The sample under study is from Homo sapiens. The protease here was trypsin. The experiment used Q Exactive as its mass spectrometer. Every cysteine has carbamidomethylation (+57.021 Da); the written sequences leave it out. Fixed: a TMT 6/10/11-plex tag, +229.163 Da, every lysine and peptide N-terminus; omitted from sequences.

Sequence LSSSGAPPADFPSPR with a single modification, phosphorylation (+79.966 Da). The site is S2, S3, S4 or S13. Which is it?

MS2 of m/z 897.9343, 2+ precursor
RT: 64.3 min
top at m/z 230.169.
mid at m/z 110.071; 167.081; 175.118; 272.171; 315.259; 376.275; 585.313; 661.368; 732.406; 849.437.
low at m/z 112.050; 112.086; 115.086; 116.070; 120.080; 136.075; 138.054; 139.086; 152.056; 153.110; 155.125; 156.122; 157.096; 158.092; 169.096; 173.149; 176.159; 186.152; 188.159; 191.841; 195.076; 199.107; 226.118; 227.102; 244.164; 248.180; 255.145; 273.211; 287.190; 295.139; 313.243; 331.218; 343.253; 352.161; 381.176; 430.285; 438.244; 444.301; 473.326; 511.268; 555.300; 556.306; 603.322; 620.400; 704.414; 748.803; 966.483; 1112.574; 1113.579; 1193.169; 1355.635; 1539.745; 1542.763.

The site is S13, and the peptide is written LSSSGAPPADFPS[Phospho]PR. S13 accounts for b5 at 661.368, b6 at 732.406 and b10 at 1112.574, which S4 cannot do. Ion(s) b5 at 661.368, b6 at 732.406 and b10 at 1112.574: match for S13, no match for S3. A modification at S13 accounts for b5 at 661.368, b6 at 732.406 and b10 at 1112.574, whereas one at S2 does not.

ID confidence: high, 99%
Ion assignments: R-NH3 immonium = 112.086 | F immonium = 120.080 | y1-NH3 = 158.092 | y1 = 175.118 | internal-GAP = 226.118 | intact tag = 230.169 | y2-NH3 = 255.145 | y2 = 272.171 | a1 = 315.259 | b1 = 343.253 | internal-PPAD = 381.176 | b2 = 430.285 | y4-H3PO4 = 438.244 | y5-H3PO4 = 585.313 | b5 = 661.368 | a6 = 704.414 | b6 = 732.406 | b10 = 1112.574 | b10 isotope = 1113.579